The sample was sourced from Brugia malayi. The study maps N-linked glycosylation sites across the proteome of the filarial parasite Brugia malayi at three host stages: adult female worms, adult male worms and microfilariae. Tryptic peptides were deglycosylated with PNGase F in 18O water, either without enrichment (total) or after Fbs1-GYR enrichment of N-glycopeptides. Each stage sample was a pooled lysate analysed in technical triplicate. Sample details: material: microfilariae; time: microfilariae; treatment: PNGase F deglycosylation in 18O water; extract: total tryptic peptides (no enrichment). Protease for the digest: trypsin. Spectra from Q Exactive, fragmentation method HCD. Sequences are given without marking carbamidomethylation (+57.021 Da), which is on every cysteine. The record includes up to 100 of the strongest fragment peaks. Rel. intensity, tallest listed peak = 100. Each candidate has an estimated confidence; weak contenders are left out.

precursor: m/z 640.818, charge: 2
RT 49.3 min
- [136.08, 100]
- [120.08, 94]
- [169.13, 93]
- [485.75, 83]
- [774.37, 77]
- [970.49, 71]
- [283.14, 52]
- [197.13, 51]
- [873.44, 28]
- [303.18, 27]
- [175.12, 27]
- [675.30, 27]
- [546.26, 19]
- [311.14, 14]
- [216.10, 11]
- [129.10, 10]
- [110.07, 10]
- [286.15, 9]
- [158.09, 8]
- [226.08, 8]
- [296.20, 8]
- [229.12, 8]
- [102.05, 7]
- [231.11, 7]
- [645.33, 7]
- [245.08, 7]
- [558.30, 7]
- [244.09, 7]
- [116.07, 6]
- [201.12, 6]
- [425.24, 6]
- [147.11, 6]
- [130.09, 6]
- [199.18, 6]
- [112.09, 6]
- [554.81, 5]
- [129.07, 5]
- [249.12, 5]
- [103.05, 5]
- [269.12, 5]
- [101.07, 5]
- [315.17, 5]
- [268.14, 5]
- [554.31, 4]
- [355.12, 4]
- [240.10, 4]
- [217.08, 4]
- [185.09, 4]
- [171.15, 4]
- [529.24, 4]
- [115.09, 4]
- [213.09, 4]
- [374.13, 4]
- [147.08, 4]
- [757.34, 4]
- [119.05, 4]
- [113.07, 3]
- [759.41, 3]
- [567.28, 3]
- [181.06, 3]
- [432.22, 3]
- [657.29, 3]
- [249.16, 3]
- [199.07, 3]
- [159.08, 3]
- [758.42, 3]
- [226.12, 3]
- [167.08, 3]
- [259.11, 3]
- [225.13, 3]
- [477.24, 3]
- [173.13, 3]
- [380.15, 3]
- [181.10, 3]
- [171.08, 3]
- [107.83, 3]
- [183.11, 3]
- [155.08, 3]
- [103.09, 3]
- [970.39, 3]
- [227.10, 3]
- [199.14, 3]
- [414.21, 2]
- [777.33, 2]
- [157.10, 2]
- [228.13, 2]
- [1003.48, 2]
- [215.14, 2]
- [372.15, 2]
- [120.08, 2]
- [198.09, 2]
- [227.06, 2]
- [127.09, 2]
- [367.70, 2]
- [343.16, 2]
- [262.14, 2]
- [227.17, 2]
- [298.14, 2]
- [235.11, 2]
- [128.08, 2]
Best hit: FYPVVENEQR, probability 99%
Mods: none; Calculated monoisotopic mass: 1279.6197 Da; Backbone bonds with an ion: 9 of 9; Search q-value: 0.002; Protein: Casein kinase II subunit alpha (bma-kin-3, A0A0K0J2Q0); Taxon: Brugia malayi; Precursor neutral mass: 1279.621 Da; Residues the ladder does not order: none
Fragment assignments: 175.12 (y1+ +R), 303.18 (y2+ +Q), 432.22 (y3+ +E), 546.26 (y4+ +N), 675.30 (y5+ +E), 774.37 (y6+ +V), 873.44 (y7+ +V), 970.49 (y8+ +P), 485.75 (y8++), 567.28 (y9++ +Y), 311.14 (b2+ +FY), 158.09 (y1-NH3+), 286.15 (y2-NH3+), 414.21 (y3-H2O+), 529.24 (y4-NH3+), 657.29 (y5-H2O+), 757.34 (y6-NH3+), 477.24 (y8-NH3++), 283.14 (a2+), 169.13 (int PV-CO), 171.15 (int VV-CO), 197.13 (int PV), 199.14 (int VV), 201.12 (int VE-CO), 216.10 (int EN-CO), 226.08 (int EN-H2O), 229.12 (int VE), 244.09 (int EN), 296.20 (int PVV), 343.16 (int VEN), 372.15 (int NEQ), 425.24 (int PVVE), 101.07 (imm. Q), 102.05 (imm. E), 112.09 (imm. R-NH3), 120.08 (imm. F), 136.08 (imm. Y)